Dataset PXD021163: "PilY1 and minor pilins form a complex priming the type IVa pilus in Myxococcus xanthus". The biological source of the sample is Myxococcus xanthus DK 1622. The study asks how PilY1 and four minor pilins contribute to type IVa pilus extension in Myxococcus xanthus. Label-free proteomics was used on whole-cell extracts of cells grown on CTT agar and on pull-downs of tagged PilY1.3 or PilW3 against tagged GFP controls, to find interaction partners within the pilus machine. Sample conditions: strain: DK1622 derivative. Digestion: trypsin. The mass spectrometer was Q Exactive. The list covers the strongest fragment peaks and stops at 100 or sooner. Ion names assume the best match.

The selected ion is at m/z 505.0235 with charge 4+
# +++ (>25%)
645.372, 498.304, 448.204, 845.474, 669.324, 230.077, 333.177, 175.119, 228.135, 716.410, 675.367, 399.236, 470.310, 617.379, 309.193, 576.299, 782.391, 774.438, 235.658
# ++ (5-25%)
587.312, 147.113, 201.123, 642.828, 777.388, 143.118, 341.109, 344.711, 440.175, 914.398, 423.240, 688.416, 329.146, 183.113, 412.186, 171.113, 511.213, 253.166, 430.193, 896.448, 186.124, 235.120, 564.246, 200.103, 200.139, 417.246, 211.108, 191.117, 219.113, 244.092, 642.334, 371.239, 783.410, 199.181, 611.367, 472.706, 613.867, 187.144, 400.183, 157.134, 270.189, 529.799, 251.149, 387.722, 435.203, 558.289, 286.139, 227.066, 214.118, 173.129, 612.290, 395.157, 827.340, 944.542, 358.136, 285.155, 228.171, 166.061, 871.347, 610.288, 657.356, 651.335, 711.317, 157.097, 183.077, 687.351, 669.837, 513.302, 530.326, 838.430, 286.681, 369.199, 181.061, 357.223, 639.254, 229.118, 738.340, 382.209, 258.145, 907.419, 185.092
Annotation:
  147.11 y1+ +K
  333.18 y3+ +GE
  448.20 y4+ +D
  576.30 y5+ +K
  675.37 y6+ +V
  774.44 y7+ +V
  387.72 y7++
  845.47 y8+ +A
  423.24 y8++
  944.54 y9+ +V
  529.80 y10++ +N
  587.31 y11++ +D
  651.34 y12++ +Q
  270.19 b2+ +LR
  399.24 b3+ +E
  498.30 b4+ +V
  645.37 b5+ +F
  716.41 b6+ +A
  258.15 y2-H2O+
  430.19 y4-H2O+
  558.29 y5-H2O+
  657.36 y6-H2O+
  642.33 y12-H2O++
  642.83 y12-NH3++
  253.17 b2-NH3+
  382.21 b3-NH3+
  191.12 b3-H2O++
  371.24 a3+
  470.31 a4+
  617.38 a5+
  688.42 a6+
  143.12 internal VA-CO
  171.11 internal VA
  186.12 internal NV-CO
  200.10 internal AQ
  201.12 internal EV-CO
  211.11 internal EV-H2O
  214.12 internal NV
  219.11 internal FA
  228.17 internal VK
  229.12 internal EV
  230.08 internal DN
  244.09 internal QD
  285.16 internal NVA
  329.15 internal DNV
  358.14 internal QDN
  400.18 internal DNVA
Proposed peptide: LREVFAQDNVAVVKDGEK
Certainty: 99%
Other candidates: none
Formula: C88H145N25O29
Calculated monoisotopic mass: 2016.0640 Da
Cleavages seen: 15 of 17
Protein: Cystathionine beta-synthase (MXAN_2041, Q1DAQ3)
Precursor neutral mass: 2016.065 Da